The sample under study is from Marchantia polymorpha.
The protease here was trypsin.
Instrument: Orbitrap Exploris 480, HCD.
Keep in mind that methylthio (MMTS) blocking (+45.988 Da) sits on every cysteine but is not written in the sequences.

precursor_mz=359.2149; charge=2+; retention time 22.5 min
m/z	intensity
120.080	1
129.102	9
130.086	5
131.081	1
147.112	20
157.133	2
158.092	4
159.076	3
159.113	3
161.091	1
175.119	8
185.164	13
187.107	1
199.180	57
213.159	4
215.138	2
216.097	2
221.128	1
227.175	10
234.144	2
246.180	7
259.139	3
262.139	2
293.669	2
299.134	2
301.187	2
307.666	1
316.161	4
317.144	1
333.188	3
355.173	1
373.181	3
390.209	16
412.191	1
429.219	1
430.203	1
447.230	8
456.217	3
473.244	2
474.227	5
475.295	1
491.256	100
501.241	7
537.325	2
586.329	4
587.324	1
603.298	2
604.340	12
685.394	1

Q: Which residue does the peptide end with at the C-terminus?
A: It is arginine (R).

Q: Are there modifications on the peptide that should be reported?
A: Negative.

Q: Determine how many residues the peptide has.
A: 7 residues in total.

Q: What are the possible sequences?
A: LITGGTR
Conf.: 0.99
Also possible: -

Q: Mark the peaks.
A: y_5 at 491.256, a_2 at 199.180, y_4 at 390.209, y_6 at 604.340, b_2 at 227.175, y_1 at 175.119, y_5-NH3 at 474.227, y_3-NH3 at 316.161, y_6-H2O at 586.329, y_1-NH3 at 158.092, y_2-NH3 at 259.139, y_3 at 333.188, internal-TG at 159.076, y_4-NH3 at 373.181, y_5-H2O at 473.244, y_6-H2O 2+ at 293.669, internal-IT at 215.138, internal-TGG at 216.097, internal-TG-CO at 131.081, internal-TGGT at 317.144

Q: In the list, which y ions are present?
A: y1, y3, y4, y5 and y6.

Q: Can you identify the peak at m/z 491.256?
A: That's y_5 at m/z 491.256, in other words the last 5 residues (TGGTR), charge 1+.

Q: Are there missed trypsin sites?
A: Missed sites: 0.